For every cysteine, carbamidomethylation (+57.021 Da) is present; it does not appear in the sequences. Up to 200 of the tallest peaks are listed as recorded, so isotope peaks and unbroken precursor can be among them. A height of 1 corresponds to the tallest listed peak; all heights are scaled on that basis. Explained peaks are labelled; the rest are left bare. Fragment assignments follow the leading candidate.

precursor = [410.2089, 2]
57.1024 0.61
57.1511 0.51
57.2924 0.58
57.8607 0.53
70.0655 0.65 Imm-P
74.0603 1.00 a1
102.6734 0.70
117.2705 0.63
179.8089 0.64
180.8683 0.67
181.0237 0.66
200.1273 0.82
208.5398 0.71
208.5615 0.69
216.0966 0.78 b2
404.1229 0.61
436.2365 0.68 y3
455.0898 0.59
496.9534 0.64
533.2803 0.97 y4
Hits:
* TNAPFNR [very likely, 95%]
Mods: none; Elemental formula: C35H54N12O11; Monoisotopic mass: 818.4035 Da; Bond coverage: 3 of 6; Residues whose order the peaks leave open: T1-N2, F5-R7

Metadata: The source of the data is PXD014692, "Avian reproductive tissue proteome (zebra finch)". Sample: Taeniopygia guttata. Recorded for this sample: run type: fraction series; extract: RIPA buffer protein extract, SDS-PAGE in-gel tryptic digest. Enzymatic digestion was performed using trypsin. How were the spectra acquired? On Q Exactive, using HCD.